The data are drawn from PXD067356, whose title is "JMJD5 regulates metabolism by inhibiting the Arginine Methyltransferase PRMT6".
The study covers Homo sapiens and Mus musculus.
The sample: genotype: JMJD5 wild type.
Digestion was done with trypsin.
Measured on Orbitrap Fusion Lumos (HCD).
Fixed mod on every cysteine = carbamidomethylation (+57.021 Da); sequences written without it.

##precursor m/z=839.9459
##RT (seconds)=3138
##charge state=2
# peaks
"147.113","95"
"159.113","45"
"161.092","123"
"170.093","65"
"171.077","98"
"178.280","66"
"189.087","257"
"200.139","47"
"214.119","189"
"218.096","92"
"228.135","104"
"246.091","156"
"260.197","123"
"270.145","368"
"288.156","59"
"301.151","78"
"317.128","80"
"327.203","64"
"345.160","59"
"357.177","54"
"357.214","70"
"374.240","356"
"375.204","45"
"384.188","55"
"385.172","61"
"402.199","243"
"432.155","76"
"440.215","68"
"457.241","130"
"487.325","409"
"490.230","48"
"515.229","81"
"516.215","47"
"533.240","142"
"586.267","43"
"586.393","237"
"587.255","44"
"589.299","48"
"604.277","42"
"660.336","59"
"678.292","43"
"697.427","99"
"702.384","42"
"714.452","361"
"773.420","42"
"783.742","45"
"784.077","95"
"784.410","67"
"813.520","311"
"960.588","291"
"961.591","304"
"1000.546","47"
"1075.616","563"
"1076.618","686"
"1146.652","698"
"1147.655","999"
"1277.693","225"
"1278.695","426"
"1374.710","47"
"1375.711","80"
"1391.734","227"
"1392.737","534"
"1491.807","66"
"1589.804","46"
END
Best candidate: TSVNMADFVQVLNIK
Posterior probability: 99%
Not ruled out: -
Mods: none | Formula: C74H123N19O23S | Mass error: +0.7 ppm | Intensity explained: 72% | Backbone bonds with an ion: 13 of 14 | Measured neutral mass: 1677.877 Da | Residues whose order the peaks leave open: T1-S2
Peaks accounted for: 147.113 (y1), 161.092 (a2), 171.077 (b2-H2O), 189.087 (b2), 200.139 (int(VQ-CO)), 214.119 (int(VN)), 218.096 (int(NM-CO)), 228.135 (int(VQ)), 246.091 (int(NM)), 260.197 (y2), 270.145 (b3-H2O), 288.156 (b3), 301.151 (int(SVN)), 317.128 (int(NMA)), 327.203 (int(VQV)), 345.160 (int(VNM)), 357.214 (y3-NH3), 374.240 (y3), 375.204 (int(FVQ)), 384.188 (b4-H2O), 385.172 (b4-NH3), 402.199 (b4), 432.155 (int(NMAD)), 487.325 (y4), 490.230 (int(DFVQ)), 515.229 (b5-H2O), 516.215 (b5-NH3), 533.240 (b5), 586.267 (b6-H2O), 586.393 (y5), 587.255 (b6-NH3), 604.277 (b6), 697.427 (y6-NH3), 714.452 (y6), 813.520 (y7), 960.588 (y8), 961.591 (y8 13C), 1075.616 (y9), 1076.618 (y9 13C), 1146.652 (y10), 1277.693 (y11), 1374.710 (y12-NH3), 1391.734 (y12)